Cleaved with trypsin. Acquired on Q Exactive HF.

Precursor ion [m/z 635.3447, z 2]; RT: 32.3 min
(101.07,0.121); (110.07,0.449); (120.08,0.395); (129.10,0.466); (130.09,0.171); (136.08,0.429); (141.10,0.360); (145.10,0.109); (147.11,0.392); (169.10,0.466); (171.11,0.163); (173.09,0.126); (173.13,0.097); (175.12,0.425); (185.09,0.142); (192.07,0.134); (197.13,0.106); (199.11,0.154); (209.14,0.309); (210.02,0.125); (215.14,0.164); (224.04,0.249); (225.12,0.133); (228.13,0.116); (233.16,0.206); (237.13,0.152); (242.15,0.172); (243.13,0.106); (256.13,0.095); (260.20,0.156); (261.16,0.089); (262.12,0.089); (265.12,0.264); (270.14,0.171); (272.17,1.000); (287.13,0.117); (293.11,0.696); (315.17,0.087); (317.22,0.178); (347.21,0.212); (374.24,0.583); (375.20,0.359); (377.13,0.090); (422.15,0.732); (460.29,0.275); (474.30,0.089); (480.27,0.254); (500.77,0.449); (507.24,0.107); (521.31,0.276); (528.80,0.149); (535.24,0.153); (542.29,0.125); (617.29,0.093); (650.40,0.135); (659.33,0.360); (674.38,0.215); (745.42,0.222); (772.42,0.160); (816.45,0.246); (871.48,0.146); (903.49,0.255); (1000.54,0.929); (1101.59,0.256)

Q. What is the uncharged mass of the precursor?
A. 1268.675 Da, found by subtracting 1.00728 from the m/z and multiplying the difference by 2.

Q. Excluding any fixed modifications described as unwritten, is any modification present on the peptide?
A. No reportable modification.

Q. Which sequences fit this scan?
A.
1. APTPSAAAELVSR: near certain

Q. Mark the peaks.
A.
| m/z | ion |
|---|---|
| 1000.54 | y10 |
| 169.10 | b2 |
| 500.77 | y10^2 |
| 175.12 | y1 |
| 141.10 | a2 |
| 1101.59 | y11 |
| 903.49 | y9 |
| 816.45 | y8 |
| 745.42 | y7 |
| 674.38 | y6 |
| 242.15 | a3 |
| 270.14 | b3 |
| 542.29 | y11-H2O^2 |
| 256.13 | int(PSA) |
| 474.30 | y4 |

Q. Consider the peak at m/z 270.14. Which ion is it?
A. The signal at m/z 270.14 corresponds to b3, namely the first 3 residues (APT), charge 1+.

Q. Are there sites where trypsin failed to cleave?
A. The peptide contains none.